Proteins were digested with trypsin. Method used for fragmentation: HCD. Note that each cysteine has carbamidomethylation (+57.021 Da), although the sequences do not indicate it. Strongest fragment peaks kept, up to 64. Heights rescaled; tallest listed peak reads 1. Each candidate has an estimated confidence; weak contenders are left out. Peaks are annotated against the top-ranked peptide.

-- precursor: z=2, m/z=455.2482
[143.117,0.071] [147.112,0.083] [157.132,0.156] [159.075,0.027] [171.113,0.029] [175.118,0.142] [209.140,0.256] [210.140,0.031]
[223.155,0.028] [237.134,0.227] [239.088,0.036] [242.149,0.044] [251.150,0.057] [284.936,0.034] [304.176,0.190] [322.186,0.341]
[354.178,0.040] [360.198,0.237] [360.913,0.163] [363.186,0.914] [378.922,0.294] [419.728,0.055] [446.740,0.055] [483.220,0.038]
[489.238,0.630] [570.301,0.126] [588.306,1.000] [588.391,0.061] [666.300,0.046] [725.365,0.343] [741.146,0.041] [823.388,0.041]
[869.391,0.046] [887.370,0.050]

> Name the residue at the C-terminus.
R = arginine.

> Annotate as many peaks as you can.
175.118 = y1 +R; 360.198 = y3 +GQ; 489.238 = y4 +E; 588.306 = y5 +V; 725.365 = y6 +H; 363.186 = y6++; 419.728 = y7++ +L; 322.186 = b3 +ALH; 570.301 = y5-H2O; 354.178 = y6-H2O++; 304.176 = b3-H2O; 157.132 = a2; 209.140 = internal-HV-CO; 223.155 = internal-LH-CO; 237.134 = internal-HV; 251.150 = internal-LH

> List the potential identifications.
ALHVEGQR, 99%

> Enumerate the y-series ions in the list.
y1, y3, y4, y5, y6 and y7.